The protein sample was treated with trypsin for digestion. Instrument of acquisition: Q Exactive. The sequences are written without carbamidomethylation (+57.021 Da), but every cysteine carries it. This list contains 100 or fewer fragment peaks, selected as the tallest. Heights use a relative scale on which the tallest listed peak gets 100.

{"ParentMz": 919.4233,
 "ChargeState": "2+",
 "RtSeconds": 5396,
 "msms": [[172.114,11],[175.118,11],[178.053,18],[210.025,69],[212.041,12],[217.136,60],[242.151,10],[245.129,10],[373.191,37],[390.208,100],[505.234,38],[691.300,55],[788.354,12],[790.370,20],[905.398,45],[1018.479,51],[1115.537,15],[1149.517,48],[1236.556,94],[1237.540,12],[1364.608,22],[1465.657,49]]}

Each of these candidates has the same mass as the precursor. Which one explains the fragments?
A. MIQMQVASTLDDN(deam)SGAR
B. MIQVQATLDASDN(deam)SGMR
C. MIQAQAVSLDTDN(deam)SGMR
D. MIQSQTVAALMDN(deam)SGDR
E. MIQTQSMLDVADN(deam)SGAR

E.

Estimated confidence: 99%
Peak labels: 175.118 = y1+ +R, 390.208 = y4+ +SGA, 505.234 = y5+ +N(deam), 691.300 = y7+ +AD, 790.370 = y8+ +V, 905.398 = y9+ +D, 1018.479 = y10+ +L, 1149.517 = y11+ +M, 1236.556 = y12+ +S, 1364.608 = y13+ +Q, 1465.657 = y14+ +T, 245.129 = b2+ +MI, 373.191 = b3+ +Q, 788.354 = y15-H2O++, 217.136 = a2+, 242.151 = internal IQ